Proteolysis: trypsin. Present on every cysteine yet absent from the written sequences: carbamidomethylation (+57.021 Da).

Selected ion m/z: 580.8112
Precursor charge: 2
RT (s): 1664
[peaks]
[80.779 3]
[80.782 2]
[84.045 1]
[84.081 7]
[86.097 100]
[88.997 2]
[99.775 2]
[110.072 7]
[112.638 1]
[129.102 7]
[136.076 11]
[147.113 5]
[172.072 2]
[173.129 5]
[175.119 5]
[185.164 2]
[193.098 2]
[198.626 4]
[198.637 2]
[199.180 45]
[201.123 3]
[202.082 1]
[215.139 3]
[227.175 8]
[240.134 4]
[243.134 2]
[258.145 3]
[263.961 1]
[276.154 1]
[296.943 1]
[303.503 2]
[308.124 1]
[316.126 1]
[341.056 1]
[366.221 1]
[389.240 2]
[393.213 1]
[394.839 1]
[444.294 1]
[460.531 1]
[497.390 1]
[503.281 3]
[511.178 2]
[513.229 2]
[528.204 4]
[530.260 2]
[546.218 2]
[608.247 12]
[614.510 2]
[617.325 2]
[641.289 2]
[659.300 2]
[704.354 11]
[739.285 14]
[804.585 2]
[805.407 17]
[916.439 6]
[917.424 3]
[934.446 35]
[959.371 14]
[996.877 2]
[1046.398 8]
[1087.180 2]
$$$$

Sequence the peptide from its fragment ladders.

From precursor m/z 580.8112 and charge 2+, the neutral mass comes to 1159.608 Da.

For the y series, read from the C-terminus and start from water plus a proton (19.018):
y1 147.113: +128.095 = K
y2 276.154: +129.041 = E
y3 389.240: +113.086 = L/I
y4 503.281: +114.041 = N
y5 617.325: +114.044 = N
y6 704.354: +87.029 = S
y7 805.407: +101.053 = T
y8 934.446: +129.039 = E
From the final y ion to the full peptide (MH+): 226.17 = a mass that would fit L/I + L/I

Reading, N- to C-terminus: [226.17]ETSNNLEK (unresolved stretches are given as masses). Mass does not tell L from I, so L stands for either.

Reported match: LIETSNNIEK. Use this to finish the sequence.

LI weighs 226.168, for the gap of 226.17.
Its calculated mass is 1159.608 Da, and the precursor gives 1159.608.

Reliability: secure
Interpreted peaks: 84.045 imm(E-H2O); 84.081 imm(K-NH3); 86.097 imm(L/I); 129.102 y1-H2O; 147.113 y1; 199.180 a2; 202.082 SN internal; 215.139 IE-CO internal; 227.175 b2; 243.134 IE internal; 258.145 y2-H2O; 276.154 y2; 316.126 SNN internal; 389.240 y3; 503.281 y4; 617.325 y5; 704.354 y6; 805.407 y7; 916.439 y8-H2O; 917.424 y8-NH3; 934.446 y8